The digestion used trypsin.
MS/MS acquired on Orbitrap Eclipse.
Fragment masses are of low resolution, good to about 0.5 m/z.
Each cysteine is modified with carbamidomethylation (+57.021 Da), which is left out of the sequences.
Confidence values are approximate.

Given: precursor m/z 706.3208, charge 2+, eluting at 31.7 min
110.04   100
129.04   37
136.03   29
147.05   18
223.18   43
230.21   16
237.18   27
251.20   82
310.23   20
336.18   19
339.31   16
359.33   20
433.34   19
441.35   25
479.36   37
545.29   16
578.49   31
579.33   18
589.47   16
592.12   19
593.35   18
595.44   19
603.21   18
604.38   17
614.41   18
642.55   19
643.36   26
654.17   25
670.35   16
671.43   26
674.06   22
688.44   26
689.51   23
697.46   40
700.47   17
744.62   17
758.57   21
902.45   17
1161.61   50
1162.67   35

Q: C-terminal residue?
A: It is lysine (K).

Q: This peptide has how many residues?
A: Peptide length = 12 residues.

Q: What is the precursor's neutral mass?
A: The neutral mass is 1410.627 Da, from (m/z − 1.00728) × 2.

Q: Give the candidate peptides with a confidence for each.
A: HLSTACVSDMYK (prob. 0.99)

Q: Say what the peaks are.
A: 147.05 -> y1; 441.35 -> y3; 643.36 -> y5; 902.45 -> y7; 1161.61 -> y10; 251.20 -> b2; 670.35 -> b6; 129.04 -> y1-H2O; 223.18 -> a2; 310.23 -> y2 or a3; 697.46 -> parent-H2O²⁺; 136.03 -> immonium Y; 1162.67 -> y10+i

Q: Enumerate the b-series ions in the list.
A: b2 and b6.

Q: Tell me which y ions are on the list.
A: y1, y3, y5, y7 and y10.

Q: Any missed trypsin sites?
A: There are none.

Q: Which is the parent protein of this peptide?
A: Dihydroorotate dehydrogenase (quinone), mitochondrial (TGME49_210790, A0A125YJK1), residues 495 to 506.